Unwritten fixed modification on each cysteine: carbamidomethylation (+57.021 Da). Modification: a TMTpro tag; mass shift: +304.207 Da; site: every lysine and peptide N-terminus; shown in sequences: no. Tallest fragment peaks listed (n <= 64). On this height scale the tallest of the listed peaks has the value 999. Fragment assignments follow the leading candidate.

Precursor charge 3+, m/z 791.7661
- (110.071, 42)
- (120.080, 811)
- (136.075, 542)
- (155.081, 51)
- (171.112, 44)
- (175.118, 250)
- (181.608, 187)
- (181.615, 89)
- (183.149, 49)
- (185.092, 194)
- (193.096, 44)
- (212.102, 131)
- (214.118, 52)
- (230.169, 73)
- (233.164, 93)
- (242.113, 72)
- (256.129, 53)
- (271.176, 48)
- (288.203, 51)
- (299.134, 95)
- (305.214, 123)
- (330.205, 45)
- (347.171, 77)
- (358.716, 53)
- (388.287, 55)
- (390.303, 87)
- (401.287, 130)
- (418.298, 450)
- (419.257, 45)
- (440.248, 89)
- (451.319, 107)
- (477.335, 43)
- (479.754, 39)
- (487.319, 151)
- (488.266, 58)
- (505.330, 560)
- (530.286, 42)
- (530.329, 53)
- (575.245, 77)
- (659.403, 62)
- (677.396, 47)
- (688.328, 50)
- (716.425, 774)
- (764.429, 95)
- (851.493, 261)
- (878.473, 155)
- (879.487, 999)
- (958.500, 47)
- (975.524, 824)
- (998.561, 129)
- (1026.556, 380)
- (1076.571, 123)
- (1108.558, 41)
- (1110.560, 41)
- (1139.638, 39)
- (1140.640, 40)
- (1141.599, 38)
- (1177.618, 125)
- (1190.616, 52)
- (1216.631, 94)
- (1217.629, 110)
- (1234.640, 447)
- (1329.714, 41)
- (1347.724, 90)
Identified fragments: 120.080 imm F; 136.075 imm Y; 155.081 internal-PG; 171.112 internal-IG; 175.118 y1; 185.092 internal-SP; 212.102 internal-PN; 242.113 internal-SPG; 271.176 y2-NH3; 288.203 y2; 299.134 internal-PNS; 305.214 intact tag; 390.303 a1; 401.287 y3; 418.298 b1; 477.335 a2; 479.754 y8-NH3++; 487.319 b2-H2O; 488.266 y8++; 505.330 b2; 530.329 y4; 575.245 internal-PNSFE; 659.403 b4; 677.396 y5; 688.328 internal-PNSFEL; 716.425 b5; 764.429 y6; 851.493 a6; 878.473 y7; 879.487 b6; 958.500 y8-NH3; 975.524 y8; 998.561 a7; 1026.556 b7; 1076.571 y9; 1139.638 b8; 1140.640 b8 M+1; 1177.618 y10; 1216.631 y11-H2O; 1217.629 y11-H2O M+1; 1234.640 y11; 1329.714 y12-H2O; 1347.724 y12
Candidate: LSPGGYFIGTTPNSFELIR
Confidence: 0.99
Other possibilities: none
PTMs: only the fixed ones
Chemical formula: C104[13C]7H170N24[15N]2O31
Calculated monoisotopic mass: 2372.2701 Da
Explained intensity: 87%
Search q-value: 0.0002
Neutral mass: 2372.276 Da
Order not fixed by the main ion series: P3-G4

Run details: The sample derives from Homo sapiens. Experimental condition: material: Merkel cell carcinoma cells. Enzymatic digestion was performed using trypsin. Tandem mass spectra were obtained on Orbitrap Eclipse by means of HCD fragmentation.